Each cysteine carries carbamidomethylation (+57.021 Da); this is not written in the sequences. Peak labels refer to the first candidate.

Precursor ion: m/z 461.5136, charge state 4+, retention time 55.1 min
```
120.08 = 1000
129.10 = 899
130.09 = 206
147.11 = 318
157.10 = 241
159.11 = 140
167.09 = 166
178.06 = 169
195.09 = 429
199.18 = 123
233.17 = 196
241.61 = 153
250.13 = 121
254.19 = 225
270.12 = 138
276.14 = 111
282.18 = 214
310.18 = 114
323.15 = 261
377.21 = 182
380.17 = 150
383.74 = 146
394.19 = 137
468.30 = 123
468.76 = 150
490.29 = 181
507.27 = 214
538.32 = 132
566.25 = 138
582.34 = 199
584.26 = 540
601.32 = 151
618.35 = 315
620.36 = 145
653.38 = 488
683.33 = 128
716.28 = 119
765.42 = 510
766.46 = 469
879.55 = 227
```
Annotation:
- y1, 147.11
- y4, 468.30
- y5, 582.34
- y6, 653.38
- y7, 766.46
- y7^2, 383.74
- y8, 879.55
- b2, 195.09
- b3, 323.15
- b4, 380.17
- b6, 584.26
- b7, 683.33
- y1-18, 129.10
- y1-17, 130.09
- b6-18, 566.25
- a2, 167.09
- int GV, 157.10
- int VLS[Dehydrated], 282.18
- int ANHA, 394.19
- F immonium, 120.08
Likeliest peptide: GHQGFGVLS[Dehydrated]VILANHAIK (0.85)
Formula: C85H135N25O21
Calculated monoisotopic mass: 1842.0264 Da
Mass error: -0.6 ppm
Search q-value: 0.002
Neutral mass: 1842.025 Da

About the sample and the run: Digestion: trypsin. Fragmentation by HCD; spectra measured on Orbitrap Exploris 480.